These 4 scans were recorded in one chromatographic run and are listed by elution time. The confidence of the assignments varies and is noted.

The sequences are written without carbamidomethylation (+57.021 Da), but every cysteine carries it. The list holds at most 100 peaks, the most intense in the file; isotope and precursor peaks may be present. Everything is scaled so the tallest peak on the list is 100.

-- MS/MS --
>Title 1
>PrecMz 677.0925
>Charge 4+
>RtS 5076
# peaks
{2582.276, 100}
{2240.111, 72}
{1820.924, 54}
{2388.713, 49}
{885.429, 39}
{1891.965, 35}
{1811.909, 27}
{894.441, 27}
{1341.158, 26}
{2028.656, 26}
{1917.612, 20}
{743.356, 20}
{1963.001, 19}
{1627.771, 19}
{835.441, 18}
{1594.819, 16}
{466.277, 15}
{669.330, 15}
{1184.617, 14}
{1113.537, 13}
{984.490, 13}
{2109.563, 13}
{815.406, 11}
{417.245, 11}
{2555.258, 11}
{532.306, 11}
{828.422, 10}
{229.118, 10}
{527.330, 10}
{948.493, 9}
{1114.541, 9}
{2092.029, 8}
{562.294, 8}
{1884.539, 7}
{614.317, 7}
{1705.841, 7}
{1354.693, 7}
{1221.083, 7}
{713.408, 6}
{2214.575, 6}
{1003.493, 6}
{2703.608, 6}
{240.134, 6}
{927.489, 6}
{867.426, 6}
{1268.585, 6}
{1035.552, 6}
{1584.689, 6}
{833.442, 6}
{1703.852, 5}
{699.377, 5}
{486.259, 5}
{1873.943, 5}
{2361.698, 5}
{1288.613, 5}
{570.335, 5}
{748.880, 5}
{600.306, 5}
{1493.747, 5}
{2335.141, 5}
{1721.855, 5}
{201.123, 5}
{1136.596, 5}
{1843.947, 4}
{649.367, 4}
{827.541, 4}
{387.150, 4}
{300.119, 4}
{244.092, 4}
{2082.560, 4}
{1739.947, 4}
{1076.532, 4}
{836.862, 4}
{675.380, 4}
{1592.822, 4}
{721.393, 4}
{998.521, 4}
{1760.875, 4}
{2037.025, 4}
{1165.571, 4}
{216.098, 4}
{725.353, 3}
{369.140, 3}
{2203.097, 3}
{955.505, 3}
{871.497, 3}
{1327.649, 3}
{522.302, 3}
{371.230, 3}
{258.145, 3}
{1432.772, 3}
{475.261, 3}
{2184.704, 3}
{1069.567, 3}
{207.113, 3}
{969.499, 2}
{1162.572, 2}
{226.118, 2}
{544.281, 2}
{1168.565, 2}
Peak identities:
240.134 → b2-H2O+
258.145 → b2+
371.230 → b3+
417.245 → y3+
486.259 → b4+
614.317 → b5+
669.330 → y5+
743.356 → b6+
867.426 → b8-H2O+
885.429 → b8+
894.441 → y7+
984.490 → b9+
1113.537 → b10+
1114.541 → b10+ isotope
1165.571 → y9+
1493.747 → y12+
1592.822 → y13+
1703.852 → y14-H2O+
1721.855 → y14+
1811.909 → b16+
1820.924 → y15+
1873.943 → y16-H2O+
1891.965 → y16+
1963.001 → y17+
2037.025 → b18+
2092.029 → y18+
2203.097 → y19-NH3+
2335.141 → y20+
Candidate: KEIDQEAAVEVSQLRDPQHDLER
Match confidence: 99%
PTMs: none; Theoretical neutral mass: 2704.3416 Da; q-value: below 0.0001
Likely co-fragmented peptide: RGSLLWNQQDGTLSATQR (3+, m/z 677.68): y4+ 475.261, b5+ 527.330, y5+ 562.294, y6+ 675.380, b6+ 713.408, y8+ 833.442, b8+ 955.505, y10+ 1076.532

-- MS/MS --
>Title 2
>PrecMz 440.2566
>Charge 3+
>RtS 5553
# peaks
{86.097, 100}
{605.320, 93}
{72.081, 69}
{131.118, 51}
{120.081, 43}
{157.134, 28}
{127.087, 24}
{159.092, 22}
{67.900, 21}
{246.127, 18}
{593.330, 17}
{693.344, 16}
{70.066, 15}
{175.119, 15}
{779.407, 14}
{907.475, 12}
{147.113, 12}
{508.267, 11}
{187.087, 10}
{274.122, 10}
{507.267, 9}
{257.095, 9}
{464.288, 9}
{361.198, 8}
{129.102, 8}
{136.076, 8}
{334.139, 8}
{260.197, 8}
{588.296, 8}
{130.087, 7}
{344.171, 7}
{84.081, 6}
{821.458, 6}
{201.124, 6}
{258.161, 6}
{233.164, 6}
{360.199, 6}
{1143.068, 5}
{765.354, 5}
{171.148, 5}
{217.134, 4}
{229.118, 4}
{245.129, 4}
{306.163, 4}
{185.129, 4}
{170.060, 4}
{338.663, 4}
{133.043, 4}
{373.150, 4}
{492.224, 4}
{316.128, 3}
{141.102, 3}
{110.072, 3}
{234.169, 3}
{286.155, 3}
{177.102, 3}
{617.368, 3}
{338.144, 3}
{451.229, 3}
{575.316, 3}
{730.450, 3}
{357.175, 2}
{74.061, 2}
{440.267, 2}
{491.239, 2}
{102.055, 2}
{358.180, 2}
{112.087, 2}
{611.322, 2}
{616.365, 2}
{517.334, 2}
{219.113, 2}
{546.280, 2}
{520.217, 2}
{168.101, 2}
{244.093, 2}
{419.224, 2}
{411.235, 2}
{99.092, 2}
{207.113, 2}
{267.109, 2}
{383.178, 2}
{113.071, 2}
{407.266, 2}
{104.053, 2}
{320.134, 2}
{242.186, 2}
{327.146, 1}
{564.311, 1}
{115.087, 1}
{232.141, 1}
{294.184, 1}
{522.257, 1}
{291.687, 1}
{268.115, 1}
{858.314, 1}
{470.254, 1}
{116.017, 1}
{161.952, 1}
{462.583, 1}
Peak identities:
72.081 → immonium V
74.061 → y1++
84.081 → immonium K-NH3
86.097 → immonium L/I
110.072 → immonium H
112.087 → immonium R-NH3
129.102 → y1-H2O+
130.087 → y1-NH3+
147.113 → y1+
201.124 → a2+
229.118 → b2+
242.186 → y2-H2O+
260.197 → y2+
411.235 → b7++
821.458 → b7+
Candidate: DLRLSVHTHLK
Match confidence: 70%
Likely co-fragmented peptide: VWEGFIK (2+, m/z 439.74): b2+ 286.155, y3+ 407.266, y4+ 464.288, y5+ 593.330, y6+ 779.407

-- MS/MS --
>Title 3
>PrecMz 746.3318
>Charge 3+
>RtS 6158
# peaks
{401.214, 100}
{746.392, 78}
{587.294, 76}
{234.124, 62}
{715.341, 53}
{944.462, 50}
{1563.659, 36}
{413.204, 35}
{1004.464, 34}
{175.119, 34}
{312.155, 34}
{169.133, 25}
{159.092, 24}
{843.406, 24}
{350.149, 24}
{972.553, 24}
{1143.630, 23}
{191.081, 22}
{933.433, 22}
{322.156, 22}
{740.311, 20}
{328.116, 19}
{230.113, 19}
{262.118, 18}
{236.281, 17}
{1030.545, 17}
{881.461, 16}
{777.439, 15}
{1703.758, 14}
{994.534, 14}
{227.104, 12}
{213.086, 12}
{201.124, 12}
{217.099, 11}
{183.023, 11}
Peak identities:
159.092 → immonium W
175.119 → y1+
213.086 → PD internal
227.104 → PE internal
230.113 → TQ internal
234.124 → a2+
262.118 → b2+
312.155 → PVD internal
328.116 → PDD internal
401.214 → y3+
413.204 → y6-H2O++
587.294 → y4+
715.341 → y5+
843.406 → y6+
944.462 → y7+
1563.659 → y12+
Candidate: NFPVDTPDDYETQQWPER
Match confidence: 90%
PTMs: none; Theoretical neutral mass: 2235.9709 Da; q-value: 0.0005

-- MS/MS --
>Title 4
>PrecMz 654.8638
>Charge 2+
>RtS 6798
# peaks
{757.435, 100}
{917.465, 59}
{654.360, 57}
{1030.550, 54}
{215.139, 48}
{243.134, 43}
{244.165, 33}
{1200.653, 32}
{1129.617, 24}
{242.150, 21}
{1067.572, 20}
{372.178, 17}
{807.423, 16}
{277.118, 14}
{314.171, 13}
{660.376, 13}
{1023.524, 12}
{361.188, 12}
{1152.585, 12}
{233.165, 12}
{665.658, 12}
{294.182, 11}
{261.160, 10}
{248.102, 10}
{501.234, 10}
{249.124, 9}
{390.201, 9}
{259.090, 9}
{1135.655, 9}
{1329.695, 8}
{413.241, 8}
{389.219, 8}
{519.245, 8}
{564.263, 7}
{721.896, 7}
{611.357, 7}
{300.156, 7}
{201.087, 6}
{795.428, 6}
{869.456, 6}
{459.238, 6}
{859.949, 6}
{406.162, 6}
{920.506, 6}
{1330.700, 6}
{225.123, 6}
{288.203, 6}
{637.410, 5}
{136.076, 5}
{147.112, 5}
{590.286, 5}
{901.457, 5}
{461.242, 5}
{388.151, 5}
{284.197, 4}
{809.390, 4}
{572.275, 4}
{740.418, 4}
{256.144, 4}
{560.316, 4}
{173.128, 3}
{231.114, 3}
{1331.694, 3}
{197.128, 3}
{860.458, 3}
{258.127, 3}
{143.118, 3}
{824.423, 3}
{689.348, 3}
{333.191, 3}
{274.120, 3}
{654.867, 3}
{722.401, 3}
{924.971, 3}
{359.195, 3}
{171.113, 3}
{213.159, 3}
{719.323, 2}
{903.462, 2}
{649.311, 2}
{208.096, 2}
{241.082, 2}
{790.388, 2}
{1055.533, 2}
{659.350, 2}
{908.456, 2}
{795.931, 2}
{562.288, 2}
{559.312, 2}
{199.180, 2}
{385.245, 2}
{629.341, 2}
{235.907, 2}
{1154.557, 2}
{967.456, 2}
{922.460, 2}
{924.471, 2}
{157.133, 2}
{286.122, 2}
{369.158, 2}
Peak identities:
147.112 → y1+
225.123 → b2-NH3+
242.150 → b2+
244.165 → y2+
359.195 → y3+
389.219 → b3+
559.312 → y5+
654.867 → prec++
790.388 → y7-NH3+
807.423 → y7+
920.506 → y8+
1067.572 → y9+
Candidate: LQFIFTSIDPK
Match confidence: 90%
PTMs: none; Theoretical neutral mass: 1307.7125 Da; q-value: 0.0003
Likely co-fragmented peptide: IEEFLEAVLCPPRYPK (3+, m/z 654.35): b2+ 243.134, b3+ 372.178, b4+ 519.245, y6+ 757.435, y7+ 917.465, y8+ 1030.550, y9+ 1129.617, y10+ 1200.653, y11+ 1329.695

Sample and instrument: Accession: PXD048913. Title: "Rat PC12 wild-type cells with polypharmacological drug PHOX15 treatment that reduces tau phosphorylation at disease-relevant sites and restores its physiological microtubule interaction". The material is from Rattus norvegicus. The study tests whether the 2-phenyloxazole compound PHOX15, which inhibits tau aggregation and the tau kinases GSK3β and Cdk5, changes protein levels and phosphorylation in neuronal cells. Neuronally differentiated rat PC12 cells were treated with PHOX15 or DMSO carrier and analysed by label-free proteomics and TiO2-enriched phosphoproteomics. For digestion, trypsin was used. The mass spectrometer was Q Exactive.